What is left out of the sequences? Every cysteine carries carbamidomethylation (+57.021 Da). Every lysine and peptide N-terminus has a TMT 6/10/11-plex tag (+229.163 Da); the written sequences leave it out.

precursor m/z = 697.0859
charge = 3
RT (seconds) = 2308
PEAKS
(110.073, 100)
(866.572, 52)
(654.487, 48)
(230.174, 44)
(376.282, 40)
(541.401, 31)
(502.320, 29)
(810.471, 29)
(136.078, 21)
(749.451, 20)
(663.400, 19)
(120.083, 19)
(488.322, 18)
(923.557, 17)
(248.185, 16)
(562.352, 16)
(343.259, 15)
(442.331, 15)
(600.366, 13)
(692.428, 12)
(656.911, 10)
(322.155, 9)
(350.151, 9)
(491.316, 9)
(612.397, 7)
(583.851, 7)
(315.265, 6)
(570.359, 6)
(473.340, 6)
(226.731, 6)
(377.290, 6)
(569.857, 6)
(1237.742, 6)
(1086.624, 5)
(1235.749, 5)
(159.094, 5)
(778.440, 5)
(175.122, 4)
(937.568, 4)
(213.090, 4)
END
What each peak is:
- y1, 376.282
- y2, 491.316
- y3, 562.352
- y4, 663.400
- y5, 810.471
- y6, 923.557
- y7, 1086.624
- b1, 343.259
- b2, 442.331
- b3, 541.401
- b4, 654.487
- b6, 866.572
- b7++, 502.320
- b8++, 583.851
- a1, 315.265
- internal PD, 213.090
- internal PDH, 350.151
- immonium H, 110.073
- immonium F, 120.083
- immonium Y, 136.078
- whole tag, 230.174
- y1 iso1, 377.290
Sequence: IVVIPDHYIFTADK
Match confidence: 0.99
Lower-ranked matches: -
Molecular formula: C94[13C]8H159N19[15N]2O25
Theoretical neutral mass: 2088.2025 Da
Mass error: +16.0 ppm
Explained intensity: 77%
Bond coverage: 12 of 13
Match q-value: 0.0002
Neutral mass: 2088.236 Da

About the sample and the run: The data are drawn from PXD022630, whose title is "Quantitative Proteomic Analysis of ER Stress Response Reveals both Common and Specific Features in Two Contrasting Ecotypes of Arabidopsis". Sample from Arabidopsis thaliana. The sample: material: whole seedlings. Proteolysis: trypsin. MS2 spectra: HCD, acquired on Q Exactive.